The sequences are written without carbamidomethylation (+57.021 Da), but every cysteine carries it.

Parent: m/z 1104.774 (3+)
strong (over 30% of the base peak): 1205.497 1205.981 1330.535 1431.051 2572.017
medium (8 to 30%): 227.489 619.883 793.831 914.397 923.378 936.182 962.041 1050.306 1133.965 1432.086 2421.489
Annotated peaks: 1205.497 y29²⁺, 1330.535 y31²⁺, 1431.051 b35²⁺, 793.831 y18²⁺, 914.397 y10
Proposed sequence: GSYGSGGSSYGSGGGSYGSGGGGGGHGSYGSGSSSGGYR [tentative, 60%]; or anything else [tentative, 40%]
Measured neutral mass: 3311.300 Da

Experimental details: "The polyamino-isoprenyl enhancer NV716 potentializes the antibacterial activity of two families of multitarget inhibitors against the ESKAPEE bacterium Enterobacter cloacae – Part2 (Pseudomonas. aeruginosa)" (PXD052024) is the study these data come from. In terms of species, the sample is from Pseudomonas aeruginosa BWHPSA046. Conditions of this sample: strain: PAO1; material: total cell lysate; extract: streptavidin enrichment of desthiobiotin-clicked proteins. The proteins had been digested by trypsin. For these measurements the instrument was Q Exactive Plus. Fragment m/z values are singly charged equivalents where a charge could be assigned, and as recorded otherwise.